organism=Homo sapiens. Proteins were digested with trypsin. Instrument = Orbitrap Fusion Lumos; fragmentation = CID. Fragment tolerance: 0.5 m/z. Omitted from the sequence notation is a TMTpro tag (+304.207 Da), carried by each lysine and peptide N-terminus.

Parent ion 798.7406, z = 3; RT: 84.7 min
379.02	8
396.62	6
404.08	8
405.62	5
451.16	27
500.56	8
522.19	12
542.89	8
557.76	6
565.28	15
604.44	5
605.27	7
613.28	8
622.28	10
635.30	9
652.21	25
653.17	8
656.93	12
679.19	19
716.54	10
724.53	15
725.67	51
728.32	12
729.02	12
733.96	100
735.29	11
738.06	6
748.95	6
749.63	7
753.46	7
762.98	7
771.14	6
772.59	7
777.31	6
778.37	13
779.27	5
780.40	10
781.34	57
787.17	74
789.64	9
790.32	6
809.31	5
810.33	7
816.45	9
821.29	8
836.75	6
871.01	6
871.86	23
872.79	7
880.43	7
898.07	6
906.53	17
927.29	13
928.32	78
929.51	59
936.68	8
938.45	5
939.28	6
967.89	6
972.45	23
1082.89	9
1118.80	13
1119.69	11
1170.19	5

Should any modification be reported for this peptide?
No, there is none to report.

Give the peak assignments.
{"733.96": "y12++", "928.32": "b5", "929.51": "b5 isotope", "781.34": "b4-H2O", "451.16": "y1", "652.21": "y3 or b3", "972.45": "b16++", "871.86": "y14++ or b14++", "565.28": "y2", "656.93": "y10++", "735.29": "y4-H2O", "821.29": "b13++", "404.08": "b1", "613.28": "y9++", "810.33": "y5", "405.62": "y5++"}

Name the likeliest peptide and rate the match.
VTFFEPGSGDENGTSNK
Chance of being right: 99%

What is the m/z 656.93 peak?
The signal at m/z 656.93 is annotated y10++: the last 10 residues (SGDENGTSNK), charge 2+.

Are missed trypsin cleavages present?
Count: 0.